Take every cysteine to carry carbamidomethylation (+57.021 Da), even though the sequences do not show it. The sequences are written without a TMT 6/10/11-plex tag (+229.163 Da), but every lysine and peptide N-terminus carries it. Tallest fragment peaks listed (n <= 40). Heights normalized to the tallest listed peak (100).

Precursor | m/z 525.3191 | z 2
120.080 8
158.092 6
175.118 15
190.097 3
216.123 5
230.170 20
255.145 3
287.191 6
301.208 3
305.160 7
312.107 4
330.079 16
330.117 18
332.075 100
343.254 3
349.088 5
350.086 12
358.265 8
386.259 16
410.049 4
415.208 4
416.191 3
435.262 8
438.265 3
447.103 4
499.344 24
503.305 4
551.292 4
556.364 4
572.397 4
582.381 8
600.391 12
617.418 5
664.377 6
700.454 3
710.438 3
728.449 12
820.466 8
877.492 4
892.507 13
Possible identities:
- GVLTQFR	99%
Explained intensity: 40%
Bond coverage: 6 of 6
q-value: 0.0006
Source protein: (E3-independent) E2 ubiquitin-conjugating enzyme UBE2O (Ube2o, Q6ZPJ3)
Location: 1267-1273
Organism: Mus musculus
Measured neutral mass: 1048.624 Da
Labelled peaks:
- y1+, 175.118
- y4+, 551.292
- y5+, 664.377
- b1+, 287.191
- b2+, 386.259
- b3+, 499.344
- b4+, 600.391
- b5+, 728.449
- y1-NH3+, 158.092
- y2-NH3+, 305.160
- b4-H2O+, 582.381
- b5-H2O+, 710.438
- a2+, 358.265
- a4+, 572.397
- a5+, 700.454
- immonium F, 120.080
- tag ion, 230.170

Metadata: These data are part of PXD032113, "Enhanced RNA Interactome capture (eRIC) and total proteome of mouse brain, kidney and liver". The origin of the sample is Mus musculus. Sample details: strain: C57BL/6J; genotype: wild type. Proteolytic enzyme: trypsin. The spectra were recorded on Orbitrap Fusion Lumos.